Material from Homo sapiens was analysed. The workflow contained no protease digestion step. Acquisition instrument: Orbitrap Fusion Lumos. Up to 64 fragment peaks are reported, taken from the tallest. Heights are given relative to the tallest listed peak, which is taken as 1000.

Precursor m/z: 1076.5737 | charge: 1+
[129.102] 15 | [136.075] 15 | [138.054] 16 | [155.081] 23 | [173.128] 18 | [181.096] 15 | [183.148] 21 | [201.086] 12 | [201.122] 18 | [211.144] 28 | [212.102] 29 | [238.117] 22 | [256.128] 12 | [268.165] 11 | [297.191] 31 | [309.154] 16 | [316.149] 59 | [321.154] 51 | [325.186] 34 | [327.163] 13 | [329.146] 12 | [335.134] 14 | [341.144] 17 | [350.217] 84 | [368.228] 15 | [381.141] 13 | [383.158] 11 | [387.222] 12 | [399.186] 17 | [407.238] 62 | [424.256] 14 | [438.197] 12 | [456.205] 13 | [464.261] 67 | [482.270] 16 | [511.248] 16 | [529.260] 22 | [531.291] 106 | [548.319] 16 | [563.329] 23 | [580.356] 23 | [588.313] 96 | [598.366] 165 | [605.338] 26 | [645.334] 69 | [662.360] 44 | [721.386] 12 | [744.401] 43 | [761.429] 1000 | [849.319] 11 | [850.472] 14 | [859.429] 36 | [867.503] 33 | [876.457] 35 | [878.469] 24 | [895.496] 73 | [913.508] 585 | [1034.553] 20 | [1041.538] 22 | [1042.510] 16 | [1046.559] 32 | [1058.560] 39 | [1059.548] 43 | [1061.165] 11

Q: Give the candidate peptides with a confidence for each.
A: SLDVGGPLRY, 99%

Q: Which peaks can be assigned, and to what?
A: y4 (548.319), y5 +G (605.338), y6 +G (662.360), y7 +V (761.429), y8 +D (876.457), b2 +SL (201.122), b3 +D (316.149), b6 +VGG (529.260), b9 +PLR (895.496), y5-NH3 (588.313), y6-NH3 (645.334), y7-NH3 (744.401), y8-NH3 (859.429), b6-H2O (511.248), b8-H2O (721.386), b9-NH3 (878.469), a2 (173.128), a9 (867.503), p-H2O (1058.560), p-NH3 (1059.548), int GP (155.081), int PL-CO (183.148), int PL (211.144), int GGP (212.102), int GPL (268.165), int GGPL (325.186), int DVGG (329.146), Imm-Y (136.075)

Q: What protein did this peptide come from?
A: Peroxisomal membrane protein 2 (PXMP2, Q9NR77), residues 66 to 75.

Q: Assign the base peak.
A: The signal at m/z 761.429 corresponds to y7, namely the last 7 residues (VGGPLRY), charge 1+.

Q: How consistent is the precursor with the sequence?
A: Error in ppm: +0.2 (calculated m/z 1076.5735).

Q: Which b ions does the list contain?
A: b2, b3, b6 and b9.